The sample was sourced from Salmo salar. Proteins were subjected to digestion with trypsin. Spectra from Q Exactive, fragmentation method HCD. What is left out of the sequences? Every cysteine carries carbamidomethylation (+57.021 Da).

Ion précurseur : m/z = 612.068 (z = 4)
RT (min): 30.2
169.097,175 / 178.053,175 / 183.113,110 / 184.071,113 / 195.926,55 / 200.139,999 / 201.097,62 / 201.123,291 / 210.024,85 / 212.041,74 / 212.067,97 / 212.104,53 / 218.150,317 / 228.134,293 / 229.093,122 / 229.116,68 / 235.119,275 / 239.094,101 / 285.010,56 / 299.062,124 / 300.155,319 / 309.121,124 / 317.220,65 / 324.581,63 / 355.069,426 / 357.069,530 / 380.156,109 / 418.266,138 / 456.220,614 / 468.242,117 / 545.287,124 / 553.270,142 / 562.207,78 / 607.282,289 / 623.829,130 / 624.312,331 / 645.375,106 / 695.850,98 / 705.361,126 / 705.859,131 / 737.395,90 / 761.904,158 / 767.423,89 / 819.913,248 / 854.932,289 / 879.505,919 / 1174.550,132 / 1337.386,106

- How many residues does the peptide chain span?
  It contains 22 residues.

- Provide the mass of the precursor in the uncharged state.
  2444.243 Da, which is the difference m/z − 1.00728 multiplied by 4.

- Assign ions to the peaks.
  169.10 (PA internal), 200.14 (a2), 201.10 (NN-28 internal), 201.12 (y2-17), 212.10 (NP internal), 218.15 (y2), 228.13 (b2), 229.09 (NN internal), 229.12 (DI internal), 235.12 (HP internal), 300.16 (IAD internal), 317.22 (y3), 418.27 (y4), 456.22 (b4), 468.24 (PAIAD internal), 553.27 (b5), 607.28 (b6-17), 623.83 (y11^2), 624.31 (b6), 705.36 (y12^2), 705.86 (y12^2 M+1), 737.40 (b7), 761.90 (y13^2), 854.93 (y15^2), 879.51 (y8)

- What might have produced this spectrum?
  1. NINNPAIADIYTEHPHQVTVAK [high]

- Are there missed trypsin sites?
  Zero.